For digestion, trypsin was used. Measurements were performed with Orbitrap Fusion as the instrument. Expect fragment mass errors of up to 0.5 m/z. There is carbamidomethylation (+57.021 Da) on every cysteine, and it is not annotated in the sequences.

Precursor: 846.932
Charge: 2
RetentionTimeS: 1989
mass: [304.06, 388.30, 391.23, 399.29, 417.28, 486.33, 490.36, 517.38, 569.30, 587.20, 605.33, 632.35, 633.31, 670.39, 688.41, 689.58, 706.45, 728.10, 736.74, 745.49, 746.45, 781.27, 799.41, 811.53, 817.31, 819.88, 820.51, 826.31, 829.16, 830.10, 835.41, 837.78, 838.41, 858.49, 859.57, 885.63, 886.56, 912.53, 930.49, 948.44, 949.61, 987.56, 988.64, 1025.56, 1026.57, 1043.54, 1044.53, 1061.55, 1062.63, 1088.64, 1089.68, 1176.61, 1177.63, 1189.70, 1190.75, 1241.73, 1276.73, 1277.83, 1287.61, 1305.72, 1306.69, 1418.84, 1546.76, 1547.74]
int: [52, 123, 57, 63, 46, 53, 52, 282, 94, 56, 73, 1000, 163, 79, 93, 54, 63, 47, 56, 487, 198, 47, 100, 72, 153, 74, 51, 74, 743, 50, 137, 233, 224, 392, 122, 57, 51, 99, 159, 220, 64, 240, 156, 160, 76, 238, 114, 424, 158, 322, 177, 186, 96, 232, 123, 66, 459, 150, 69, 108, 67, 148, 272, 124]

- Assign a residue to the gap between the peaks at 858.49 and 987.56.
  The gap is 129.07, which matches glutamate (E), residue mass 129.04.

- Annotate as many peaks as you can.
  {"y3": 388.30, "y4": 517.38, "y5": 632.35, "y6": 745.49, "y7": 858.49, "y8": 987.56, "y9": 1088.64, "y10": 1189.70, "y11": 1276.73, "b3": 304.06, "b4": 417.28, "b6": 605.33, "b7": 706.45, "b8": 835.41, "b9": 948.44, "b10": 1061.55, "b11": 1176.61, "b12": 1305.72, "b13": 1418.84, "b14": 1546.76, "b4-H2O": 399.29, "b5-H2O": 486.33, "b6-H2O": 587.20, "b7-H2O": 688.41, "b8-H2O": 817.31, "b9-H2O": 930.49, "b10-H2O": 1043.54, "b12-H2O": 1287.61, "prec-H2O++": 837.78, "y5 isotope": 633.31, "b7-H2O isotope": 689.58, "y6 isotope": 746.45, "y7 isotope": 859.57, "b9 isotope": 949.61, "y8 isotope": 988.64, "b10-H2O isotope": 1044.53, "b10 isotope": 1062.63, "y9 isotope": 1089.68, "b11 isotope": 1177.63, "y10 isotope": 1190.75, "y11 isotope": 1277.83, "b12 isotope": 1306.69, "b14 isotope": 1547.74}

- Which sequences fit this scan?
  SDTLSTTELIDELQK
Confidence in the match: 0.99